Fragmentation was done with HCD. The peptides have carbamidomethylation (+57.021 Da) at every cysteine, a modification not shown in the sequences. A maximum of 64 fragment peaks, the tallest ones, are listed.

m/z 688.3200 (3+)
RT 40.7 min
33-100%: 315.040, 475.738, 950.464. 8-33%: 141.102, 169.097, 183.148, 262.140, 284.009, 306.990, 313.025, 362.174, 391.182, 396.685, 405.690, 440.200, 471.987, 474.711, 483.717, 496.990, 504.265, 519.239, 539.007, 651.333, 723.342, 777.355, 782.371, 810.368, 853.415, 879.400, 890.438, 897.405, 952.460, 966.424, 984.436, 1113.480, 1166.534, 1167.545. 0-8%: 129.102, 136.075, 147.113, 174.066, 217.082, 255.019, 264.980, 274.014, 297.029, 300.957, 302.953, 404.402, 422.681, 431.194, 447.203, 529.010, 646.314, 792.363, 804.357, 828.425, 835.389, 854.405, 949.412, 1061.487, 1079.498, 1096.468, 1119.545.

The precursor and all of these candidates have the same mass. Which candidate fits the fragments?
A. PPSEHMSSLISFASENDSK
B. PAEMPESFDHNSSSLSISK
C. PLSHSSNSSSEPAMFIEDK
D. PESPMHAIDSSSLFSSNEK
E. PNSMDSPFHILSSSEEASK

C = PLSHSSNSSSEPAMFIEDK. A count of matched b and y ions gives 7 for A, 2 for B, 18 for C, 1 for D and 1 for E.

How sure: almost certain
Annotated peaks: y8 at 950.46; y8++ at 475.74; y6 at 782.37; b11 at 1113.48; y5 at 651.33; y7 at 853.42; internal PA at 169.10; b9-H2O++ at 440.20; y4 at 504.27; y2 at 262.14; b10-H2O at 966.42; b10-H2O++ at 483.72; b8 at 810.37; b8-H2O++ at 396.69; y3 at 391.18; y10 M+1 at 1167.55; b8++ at 405.69; b7++ at 362.17; y10 at 1166.53; b9 at 897.41; b7 at 723.34; b10 at 984.44; internal PA-CO at 141.10; a2 at 183.15; b9-H2O at 879.40; y1 at 147.11; internal SE at 217.08; internal PAMF at 447.20; b8-H2O at 792.36; y9 at 1079.50; y1-H2O at 129.10; y9-H2O at 1061.49